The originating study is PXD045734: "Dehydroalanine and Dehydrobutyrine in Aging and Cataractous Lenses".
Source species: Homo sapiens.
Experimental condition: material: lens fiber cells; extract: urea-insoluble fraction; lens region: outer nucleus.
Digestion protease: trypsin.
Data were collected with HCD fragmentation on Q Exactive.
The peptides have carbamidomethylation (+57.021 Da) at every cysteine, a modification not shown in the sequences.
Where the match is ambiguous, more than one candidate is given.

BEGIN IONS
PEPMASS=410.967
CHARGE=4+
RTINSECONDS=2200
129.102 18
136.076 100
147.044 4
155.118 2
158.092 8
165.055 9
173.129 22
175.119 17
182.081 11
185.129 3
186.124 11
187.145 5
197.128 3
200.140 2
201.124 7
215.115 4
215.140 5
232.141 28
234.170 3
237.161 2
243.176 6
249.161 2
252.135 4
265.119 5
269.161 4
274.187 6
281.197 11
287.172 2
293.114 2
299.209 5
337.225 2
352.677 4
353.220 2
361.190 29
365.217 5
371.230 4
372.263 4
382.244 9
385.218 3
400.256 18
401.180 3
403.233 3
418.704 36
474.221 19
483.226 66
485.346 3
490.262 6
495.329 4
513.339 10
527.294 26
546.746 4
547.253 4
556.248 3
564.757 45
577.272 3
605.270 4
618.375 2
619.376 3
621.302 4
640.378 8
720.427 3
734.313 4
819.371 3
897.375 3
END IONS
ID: GKITLYEDRGFQ[+0.9840]GR (confidence 95%)
Elemental formula: C72H113N21O23
Cleavages seen: 8 of 13
Protein match: Gamma-crystallin D (CRYGD, P07320)
Taxon: Homo sapiens
Observed mass: 1639.839 Da
Order not fixed by the main ion series: G1-K2, D8-Q12
Explained peaks: y1 +R at 175.119, y2 +G at 232.141, y7++ at 418.704, y8++ +E at 483.226, y9++ +Y at 564.757, y10++ +L at 621.302, b2 +GK at 186.124, b3 +I at 299.209, b4 +T at 400.256, b5 +L at 513.339, y1-NH3 at 158.092, y2-NH3 at 215.115, y6-NH3++ at 352.677, y7-NH3 at 819.371, y8-H2O++ at 474.221, y9-NH3++ at 556.248, b3-H2O at 281.197, b4-H2O at 382.244, b5-H2O at 495.329, a4 at 372.263, a5 at 485.346, int. IT-CO at 187.145, int. IT-H2O at 197.128, int. IT at 215.140, int. YE-CO at 265.119, int. YE at 293.114, int. EDR at 401.180, imm(Y) at 136.076